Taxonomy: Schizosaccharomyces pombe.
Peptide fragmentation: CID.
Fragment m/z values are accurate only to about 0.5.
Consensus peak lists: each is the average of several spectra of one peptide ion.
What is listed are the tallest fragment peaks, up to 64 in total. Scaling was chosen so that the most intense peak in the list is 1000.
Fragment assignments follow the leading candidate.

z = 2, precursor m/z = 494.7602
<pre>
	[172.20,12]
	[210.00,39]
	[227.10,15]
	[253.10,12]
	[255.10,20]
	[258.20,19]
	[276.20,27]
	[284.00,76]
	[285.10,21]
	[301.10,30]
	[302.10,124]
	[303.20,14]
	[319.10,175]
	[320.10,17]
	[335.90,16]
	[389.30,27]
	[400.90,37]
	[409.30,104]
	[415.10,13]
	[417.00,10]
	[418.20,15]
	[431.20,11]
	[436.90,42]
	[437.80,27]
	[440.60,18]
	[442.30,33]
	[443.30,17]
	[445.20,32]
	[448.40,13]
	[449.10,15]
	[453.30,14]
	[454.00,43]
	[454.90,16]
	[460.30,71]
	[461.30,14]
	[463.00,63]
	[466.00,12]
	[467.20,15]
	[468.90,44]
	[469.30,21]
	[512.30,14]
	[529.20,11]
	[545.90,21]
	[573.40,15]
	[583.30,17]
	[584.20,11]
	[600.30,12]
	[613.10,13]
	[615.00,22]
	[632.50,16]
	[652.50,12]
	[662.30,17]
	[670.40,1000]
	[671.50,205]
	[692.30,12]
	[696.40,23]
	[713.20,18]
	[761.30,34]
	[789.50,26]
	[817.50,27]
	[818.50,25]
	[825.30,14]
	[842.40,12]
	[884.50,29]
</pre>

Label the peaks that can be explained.
276.20 is y(2) | 301.10 is b(3)-H2O | 302.10 is b(3)-NH3 | 319.10 is b(3) | 389.30 is y(3) | 409.30 is y(7)++ | 442.30 is y(4)-H2O | 460.30 is y(4) | 461.30 is y(4) iso1 | 670.40 is y(6) | 671.50 is y(6) iso1 | 696.40 is b(7)-NH3 | 817.50 is y(7)

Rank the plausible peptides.
NGM[Oxidation]PIAIEK
Confidence in the match: confident

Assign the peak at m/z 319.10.
What appears at m/z 319.10 is b(3), namely the first 3 residues (NGM), charge 1+.